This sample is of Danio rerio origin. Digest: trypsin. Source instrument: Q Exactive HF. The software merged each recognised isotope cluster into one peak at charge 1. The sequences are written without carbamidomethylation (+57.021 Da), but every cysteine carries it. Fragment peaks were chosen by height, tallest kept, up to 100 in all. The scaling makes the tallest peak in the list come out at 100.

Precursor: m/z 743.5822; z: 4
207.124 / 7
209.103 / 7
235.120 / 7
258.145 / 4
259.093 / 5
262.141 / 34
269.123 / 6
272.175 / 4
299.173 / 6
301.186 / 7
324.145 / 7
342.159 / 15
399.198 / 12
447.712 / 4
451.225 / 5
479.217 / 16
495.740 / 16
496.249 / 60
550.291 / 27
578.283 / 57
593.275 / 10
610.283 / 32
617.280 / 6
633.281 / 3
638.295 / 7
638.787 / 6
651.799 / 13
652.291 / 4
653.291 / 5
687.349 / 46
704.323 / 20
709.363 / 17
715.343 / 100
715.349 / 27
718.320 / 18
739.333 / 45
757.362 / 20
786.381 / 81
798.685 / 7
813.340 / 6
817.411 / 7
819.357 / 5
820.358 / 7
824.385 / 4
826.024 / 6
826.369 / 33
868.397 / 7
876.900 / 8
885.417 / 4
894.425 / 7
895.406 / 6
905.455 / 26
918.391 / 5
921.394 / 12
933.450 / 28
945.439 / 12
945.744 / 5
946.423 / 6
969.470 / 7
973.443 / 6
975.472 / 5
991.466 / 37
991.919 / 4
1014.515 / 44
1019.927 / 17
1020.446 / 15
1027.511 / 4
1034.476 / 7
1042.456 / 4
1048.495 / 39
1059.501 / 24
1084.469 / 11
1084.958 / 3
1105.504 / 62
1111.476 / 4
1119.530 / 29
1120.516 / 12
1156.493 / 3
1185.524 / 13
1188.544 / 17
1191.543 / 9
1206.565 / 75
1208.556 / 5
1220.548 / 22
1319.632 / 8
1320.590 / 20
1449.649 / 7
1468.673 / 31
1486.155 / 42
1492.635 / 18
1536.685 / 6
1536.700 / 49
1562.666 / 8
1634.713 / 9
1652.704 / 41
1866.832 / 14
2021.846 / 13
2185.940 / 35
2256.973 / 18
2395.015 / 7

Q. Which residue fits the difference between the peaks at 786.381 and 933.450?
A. The difference is 147.069, which corresponds to phenylalanine (F), residue mass 147.068.

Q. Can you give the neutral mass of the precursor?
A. 2970.300 Da; that is (m/z − 1.00728) times 4.

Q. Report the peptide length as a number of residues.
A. 27 residues.

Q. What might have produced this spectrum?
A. HGFHVHAFGDNTN(deam)GCISAGPHFNPHDK
Confidence: very strong

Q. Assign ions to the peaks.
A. {"207.124": "int. PH-CO", "209.103": "int. HA", "235.120": "int. PH", "262.141": "y2", "324.145": "b3-H2O", "342.159": "b3", "399.198": "y3", "447.712": "y7²⁺", "479.217": "b4", "495.740": "b9²⁺", "496.249": "y4", "550.291": "a5", "578.283": "b5", "593.275": "y5-NH3", "651.799": "b12-H2O²⁺", "652.291": "b12-NH3²⁺", "687.349": "a6", "715.343": "b6", "718.320": "b13²⁺", "739.333": "precursor-NH3⁴⁺", "757.362": "y6", "786.381": "b7", "798.685": "y22³⁺", "826.024": "b23³⁺", "826.369": "y15²⁺", "876.900": "y16²⁺", "894.425": "y7", "905.455": "a8", "918.391": "b17-NH3²⁺", "933.450": "b8", "991.466": "y8", "1019.927": "y19²⁺", "1048.495": "y9", "1084.469": "y20-H2O²⁺", "1084.958": "y20-NH3²⁺", "1105.504": "b10", "1119.530": "y10", "1188.544": "y11-H2O", "1206.565": "y11", "1319.632": "y12", "1320.590": "b12", "1486.155": "precursor²⁺", "1492.635": "b14", "1536.700": "y14", "1634.713": "y15-NH3", "1866.832": "y17", "2021.846": "y19-NH3", "2185.940": "y20", "2256.973": "y21"}

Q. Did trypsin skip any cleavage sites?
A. None.

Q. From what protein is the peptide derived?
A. Superoxide dismutase [Cu-Zn] (sod1, O73872), residues 44 to 70.